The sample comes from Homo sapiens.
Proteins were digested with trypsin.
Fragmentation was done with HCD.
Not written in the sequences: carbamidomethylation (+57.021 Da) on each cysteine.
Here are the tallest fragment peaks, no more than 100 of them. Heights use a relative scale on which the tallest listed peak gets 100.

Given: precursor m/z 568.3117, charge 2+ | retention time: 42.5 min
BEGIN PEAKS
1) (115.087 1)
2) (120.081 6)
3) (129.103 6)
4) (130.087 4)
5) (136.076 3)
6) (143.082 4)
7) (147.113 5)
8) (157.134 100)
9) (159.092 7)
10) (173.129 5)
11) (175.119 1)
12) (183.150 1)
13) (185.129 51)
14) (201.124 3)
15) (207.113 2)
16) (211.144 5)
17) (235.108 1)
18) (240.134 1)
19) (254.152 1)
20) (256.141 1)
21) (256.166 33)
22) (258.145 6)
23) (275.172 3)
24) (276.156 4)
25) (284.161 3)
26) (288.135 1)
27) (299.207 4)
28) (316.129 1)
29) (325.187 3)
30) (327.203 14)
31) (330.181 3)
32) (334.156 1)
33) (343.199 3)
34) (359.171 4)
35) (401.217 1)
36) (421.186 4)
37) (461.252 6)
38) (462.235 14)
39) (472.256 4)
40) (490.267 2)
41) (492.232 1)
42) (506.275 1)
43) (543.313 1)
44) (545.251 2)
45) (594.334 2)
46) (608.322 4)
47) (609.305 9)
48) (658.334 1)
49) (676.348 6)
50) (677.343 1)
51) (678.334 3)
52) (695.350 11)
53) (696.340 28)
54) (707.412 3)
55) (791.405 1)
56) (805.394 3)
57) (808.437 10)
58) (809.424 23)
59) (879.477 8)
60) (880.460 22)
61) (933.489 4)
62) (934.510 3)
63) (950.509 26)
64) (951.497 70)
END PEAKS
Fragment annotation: y1 = 147.11, y2 = 276.16, y3 = 462.24, y4 = 609.31, y5 = 696.34, y6 = 809.42, y7 = 880.46, y8 = 951.50, b2 = 185.13, b3 = 256.17, b4 = 327.20, y1-H2O = 129.10, y1-NH3 = 130.09, y2-H2O = 258.15, y5-H2O = 678.33, y6-H2O = 791.41, y8-H2O = 933.49, a2 = 157.13, a4 = 299.21, int. AA-CO = 115.09, int. AA = 143.08, int. LS-CO = 173.13, int. LS = 201.12, int. SF-CO = 207.11, int. SF = 235.11, int. WQ(+0.98)-CO = 288.14, int. WQ(+0.98) = 316.13, int. FW = 334.16, int. AALS = 343.20, int. SFW = 421.19, imm F = 120.08, imm W = 159.09
Peptide call: AIAALSFWQ(+0.98)K
Match confidence: 99%
Alternative assignments: none
Formula: C55H82N12O14 | Precursor error: +1.3 ppm | Cleavages seen: 8 of 9 | From protein: TraB domain-containing protein (TRABD, Q9H4I3) | Position in protein: 200-209 | Species: Homo sapiens | Order not shown by the fragments: A1-I2